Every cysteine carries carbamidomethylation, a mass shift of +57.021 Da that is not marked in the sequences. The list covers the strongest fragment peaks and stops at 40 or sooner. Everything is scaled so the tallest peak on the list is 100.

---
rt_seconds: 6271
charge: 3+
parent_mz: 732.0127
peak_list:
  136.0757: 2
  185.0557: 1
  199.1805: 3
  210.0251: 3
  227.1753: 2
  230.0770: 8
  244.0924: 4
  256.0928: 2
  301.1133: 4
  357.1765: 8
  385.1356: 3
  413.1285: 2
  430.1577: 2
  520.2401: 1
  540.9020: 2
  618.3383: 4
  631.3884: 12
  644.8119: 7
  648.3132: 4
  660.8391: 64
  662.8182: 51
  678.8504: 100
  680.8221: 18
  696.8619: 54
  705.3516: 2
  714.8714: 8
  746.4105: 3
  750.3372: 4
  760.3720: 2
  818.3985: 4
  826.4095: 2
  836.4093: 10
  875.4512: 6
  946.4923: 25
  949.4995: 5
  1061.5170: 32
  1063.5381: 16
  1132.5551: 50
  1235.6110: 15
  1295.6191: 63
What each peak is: 136.0757 imm. Y | 230.0770 b2 | 301.1133 b3 | 357.1765 internal IDQ | 413.1285 b4-17 | 430.1577 b4 | 520.2401 internal DQLY | 631.3884 y5 | 648.3132 y11^2 | 746.4105 y6 | 760.3720 y13-17^2 | 826.4095 y14^2 | 875.4512 y7 | 946.4923 y8 | 1061.5170 y9 | 1132.5551 y10 | 1295.6191 y11
Putative peptide: DNAEIDQLYADAEDQRLSK
P(correct): 99%
Calculated monoisotopic mass: 2193.0186 Da
Matched intensity: 37%
Backbone bonds with an ion: 11 of 18
Species: Chlamydomonas reinhardtii

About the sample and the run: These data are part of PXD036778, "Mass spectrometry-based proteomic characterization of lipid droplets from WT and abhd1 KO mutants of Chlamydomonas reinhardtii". The sample was taken from Chlamydomonas reinhardtii. Sample details: material: isolated lipid droplets; treatment: nitrogen starvation; genotype: abhd1-1 knockout. The peptides come from proteins digested with trypsin. MS/MS acquired on Q Exactive HF.